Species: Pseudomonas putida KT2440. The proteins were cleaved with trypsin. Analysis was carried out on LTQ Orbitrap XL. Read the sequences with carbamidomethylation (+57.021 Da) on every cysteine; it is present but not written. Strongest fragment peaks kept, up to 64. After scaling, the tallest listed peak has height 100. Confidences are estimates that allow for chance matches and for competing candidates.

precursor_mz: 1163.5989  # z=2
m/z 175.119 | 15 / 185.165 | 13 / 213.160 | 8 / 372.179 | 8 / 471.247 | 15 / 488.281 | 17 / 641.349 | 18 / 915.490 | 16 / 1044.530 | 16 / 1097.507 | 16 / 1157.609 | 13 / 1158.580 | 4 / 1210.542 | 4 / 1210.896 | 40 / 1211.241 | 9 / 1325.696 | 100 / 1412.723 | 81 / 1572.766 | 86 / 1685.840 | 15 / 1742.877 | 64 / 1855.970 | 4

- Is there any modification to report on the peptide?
  No modification to report.

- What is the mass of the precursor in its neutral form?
  By the relation M = (m/z − 1.00728) × 2, M is 2325.183 Da.

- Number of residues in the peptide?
  Number of residues: 21.

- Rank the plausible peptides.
  LVEELGLCSPALEAQLDALER 0.99

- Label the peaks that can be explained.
  175.119  y1
185.165  a2
213.160  b2
372.179  internal-EEL
471.247  b4
488.281  y4
641.349  b6
915.490  y8
1044.530  y9
1157.609  y10
1325.696  y12
1412.723  y13
1572.766  y14
1685.840  y15
1742.877  y16
1855.970  y17

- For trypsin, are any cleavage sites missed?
  No missed cleavages.